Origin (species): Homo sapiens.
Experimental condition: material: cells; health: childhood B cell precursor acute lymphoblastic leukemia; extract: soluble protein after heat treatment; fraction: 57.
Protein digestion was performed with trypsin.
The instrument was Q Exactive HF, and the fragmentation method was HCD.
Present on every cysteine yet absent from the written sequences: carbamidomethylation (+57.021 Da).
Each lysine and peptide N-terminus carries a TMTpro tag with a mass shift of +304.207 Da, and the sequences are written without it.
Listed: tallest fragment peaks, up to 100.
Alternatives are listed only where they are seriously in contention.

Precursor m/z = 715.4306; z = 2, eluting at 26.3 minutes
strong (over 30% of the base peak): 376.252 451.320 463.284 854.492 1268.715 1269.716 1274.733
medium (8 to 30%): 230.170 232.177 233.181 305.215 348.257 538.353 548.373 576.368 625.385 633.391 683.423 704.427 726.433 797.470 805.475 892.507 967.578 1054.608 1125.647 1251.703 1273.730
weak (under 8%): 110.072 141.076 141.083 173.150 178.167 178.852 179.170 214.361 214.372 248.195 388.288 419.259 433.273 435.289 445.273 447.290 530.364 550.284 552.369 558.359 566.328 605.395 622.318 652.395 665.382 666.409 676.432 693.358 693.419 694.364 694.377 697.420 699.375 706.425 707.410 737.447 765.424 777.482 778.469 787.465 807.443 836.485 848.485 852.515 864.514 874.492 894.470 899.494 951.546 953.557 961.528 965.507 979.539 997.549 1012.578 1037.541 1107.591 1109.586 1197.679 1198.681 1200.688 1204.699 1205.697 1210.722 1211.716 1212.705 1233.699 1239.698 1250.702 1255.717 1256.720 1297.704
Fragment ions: 305.215 (tag ion), 348.257 (a1), 376.252 (b1), 435.289 (a2), 445.273 (b2-H2O), 451.320 (y1), 463.284 (b2), 538.353 (y2), 548.373 (a3), 558.359 (b3-H2O), 576.368 (b3), 605.395 (a4), 625.385 (y3), 633.391 (b4), 676.432 (a5), 704.427 (b5), 706.425 (precursor-H2O++), 726.433 (y4), 777.482 (a6), 787.465 (b6-H2O), 797.470 (y5), 805.475 (b6), 836.485 (y6-H2O), 854.492 (y6), 864.514 (a7), 874.492 (b7-H2O), 892.507 (b7), 951.546 (a8), 961.528 (b8-H2O), 967.578 (y7), 979.539 (b8), 1054.608 (y8)
Assignment: ASIGATSSK
How sure: near certain
Modifications: only the fixed ones
Elemental formula: C49[13C]14H110N12[15N]4O20
Precursor mass error: +2.3 ppm
Intensity explained: 49%
Bonds covered: 8 of 8
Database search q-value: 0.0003
From protein: Citramalyl-CoA lyase, mitochondrial (CLYBL, Q8N0X4)
Location: 209-217
Observed mass: 1428.847 Da
Order taken from the database: none
Likely co-fragmented peptide: NFQANTK, 2+, precursor 715.92. Ions: 552.369 (y2), 566.328 (b2), 666.409 (y3), 737.447 (y4), 765.424 (b4), 1012.578 (y6)